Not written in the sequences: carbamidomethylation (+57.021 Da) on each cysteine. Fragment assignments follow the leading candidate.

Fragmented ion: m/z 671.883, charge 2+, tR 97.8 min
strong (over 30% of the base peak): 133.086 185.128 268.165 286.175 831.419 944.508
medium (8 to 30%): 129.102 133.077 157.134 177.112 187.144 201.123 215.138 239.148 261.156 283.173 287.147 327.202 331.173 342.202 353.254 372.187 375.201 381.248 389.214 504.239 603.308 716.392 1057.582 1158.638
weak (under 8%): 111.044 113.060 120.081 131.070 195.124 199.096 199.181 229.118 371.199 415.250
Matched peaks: 261.156 y(2) | 389.214 y(3) | 504.239 y(4) | 603.308 y(5) | 716.392 y(6) | 831.419 y(7) | 944.508 y(8) | 1057.582 y(9) | 1158.638 y(10) | 185.128 b(2) | 286.175 b(3) | 129.102 y(1)-18 | 372.187 y(3)-17 | 268.165 b(3)-18 | 381.248 b(4)-18 | 157.134 a(2) | 187.144 internal TI-28 | 201.123 internal ID-28 | 215.138 internal TI | 229.118 internal ID | 342.202 internal IID
Candidate peptides:
- LATIIDIVDQNK [0.99]
Modifications: none | Cleavages seen: 9 of 11 | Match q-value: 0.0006 | Order not shown by the fragments: L1-A2, N11-K12

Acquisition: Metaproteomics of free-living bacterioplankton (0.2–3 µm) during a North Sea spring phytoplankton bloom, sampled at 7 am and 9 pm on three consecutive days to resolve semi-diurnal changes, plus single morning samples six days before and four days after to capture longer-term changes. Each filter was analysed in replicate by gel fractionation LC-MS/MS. Experimental condition: organism: bacterioplankton community (unclassified bacteria); material: seawater, 0.2-3 µm filter fraction (free-living bacteria); setting: coastal North Sea, 1 m depth, spring phytoplankton bloom; time: sampling day 7; time of day: 9 pm (late); fraction: gel slice 20. Enzyme: trypsin. Acquisition: HCD on Q Exactive.